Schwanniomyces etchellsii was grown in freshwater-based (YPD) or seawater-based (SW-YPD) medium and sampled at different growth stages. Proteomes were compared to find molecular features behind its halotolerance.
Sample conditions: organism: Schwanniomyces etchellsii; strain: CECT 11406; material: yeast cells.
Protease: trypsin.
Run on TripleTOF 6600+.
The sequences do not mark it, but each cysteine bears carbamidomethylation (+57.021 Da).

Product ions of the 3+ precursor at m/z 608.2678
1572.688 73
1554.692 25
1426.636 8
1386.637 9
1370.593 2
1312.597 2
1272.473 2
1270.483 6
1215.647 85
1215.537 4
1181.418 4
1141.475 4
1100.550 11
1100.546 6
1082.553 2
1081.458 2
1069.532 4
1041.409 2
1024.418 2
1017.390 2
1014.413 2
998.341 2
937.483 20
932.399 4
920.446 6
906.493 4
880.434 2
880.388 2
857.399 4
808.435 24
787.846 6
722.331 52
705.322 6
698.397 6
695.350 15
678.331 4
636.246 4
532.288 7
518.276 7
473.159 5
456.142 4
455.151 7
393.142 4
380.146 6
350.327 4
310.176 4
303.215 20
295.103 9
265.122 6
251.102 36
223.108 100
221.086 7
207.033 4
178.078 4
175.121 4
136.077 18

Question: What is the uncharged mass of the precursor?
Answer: Using (m/z − 1.00728) × 3, the mass is 1821.782 Da.

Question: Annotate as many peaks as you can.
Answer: Y immonium 136.077, y1 175.121, a2 223.108, b2 251.102, y2 303.215, b3 380.146, internal NDY 393.142, y4 532.288, y5-NH3 678.331, y5 695.350, y12(2+) 722.331, y6 808.435, y7-NH3 920.446, y7 937.483, b9-NH3 998.341, y8 1100.546, y10-NH3 1312.597, y11 1386.637, y12-NH3 1426.636, y13-H2O 1554.692, y13 1572.688

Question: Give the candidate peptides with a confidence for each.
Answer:
1. SYEGGNDYEIYNDKR (99%)

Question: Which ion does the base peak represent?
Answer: The ion observed at m/z 223.108 is a2. It represents the first 2 residues (SY), charge 1+, minus CO.